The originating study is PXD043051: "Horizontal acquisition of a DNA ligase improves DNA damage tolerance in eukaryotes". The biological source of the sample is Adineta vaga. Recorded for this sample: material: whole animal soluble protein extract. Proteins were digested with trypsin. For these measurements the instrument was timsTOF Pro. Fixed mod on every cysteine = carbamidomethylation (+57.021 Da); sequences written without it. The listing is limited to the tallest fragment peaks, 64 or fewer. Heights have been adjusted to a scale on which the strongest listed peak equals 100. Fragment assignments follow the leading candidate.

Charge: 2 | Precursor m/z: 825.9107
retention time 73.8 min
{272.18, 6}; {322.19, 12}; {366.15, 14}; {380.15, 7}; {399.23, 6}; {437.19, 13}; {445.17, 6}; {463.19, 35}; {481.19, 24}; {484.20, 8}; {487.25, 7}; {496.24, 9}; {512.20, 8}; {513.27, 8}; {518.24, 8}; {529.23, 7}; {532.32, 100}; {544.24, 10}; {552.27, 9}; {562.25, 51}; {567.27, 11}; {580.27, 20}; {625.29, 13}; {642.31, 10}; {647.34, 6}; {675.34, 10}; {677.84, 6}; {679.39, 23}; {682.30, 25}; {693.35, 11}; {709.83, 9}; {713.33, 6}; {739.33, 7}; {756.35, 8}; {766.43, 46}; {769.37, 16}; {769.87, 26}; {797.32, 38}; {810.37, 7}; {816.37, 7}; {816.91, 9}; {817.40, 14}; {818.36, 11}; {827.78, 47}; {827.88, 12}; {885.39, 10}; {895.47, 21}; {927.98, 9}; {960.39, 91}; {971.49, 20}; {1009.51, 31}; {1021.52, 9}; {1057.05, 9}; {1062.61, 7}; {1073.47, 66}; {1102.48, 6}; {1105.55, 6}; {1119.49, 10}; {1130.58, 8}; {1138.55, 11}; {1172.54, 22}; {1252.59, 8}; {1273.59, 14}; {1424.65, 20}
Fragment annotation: 322.19 (y2), 532.32 (y4), 679.39 (y5), 766.43 (y6), 895.47 (y7), 1009.51 (y8), 1138.55 (y9), 1252.59 (y10), 1424.65 (y12), 769.37 (y13 2+), 399.23 (b4), 513.27 (b5), 642.31 (b6), 756.35 (b7), 885.39 (b8), 1119.49 (b10), 496.24 (b5-NH3), 625.29 (b6-NH3), 739.33 (b7-NH3), 1102.48 (b10-NH3), 816.91 (precursor-H2O 2+), 817.40 (precursor-NH3 2+), 769.87 (y13 2+ 13C)
Sequences that fit:
1) LLGDNENESFPIFR	0.99
Formula: C74H111N19O24; Mass error: +1.2 ppm; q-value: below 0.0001; Precursor neutral mass: 1649.807 Da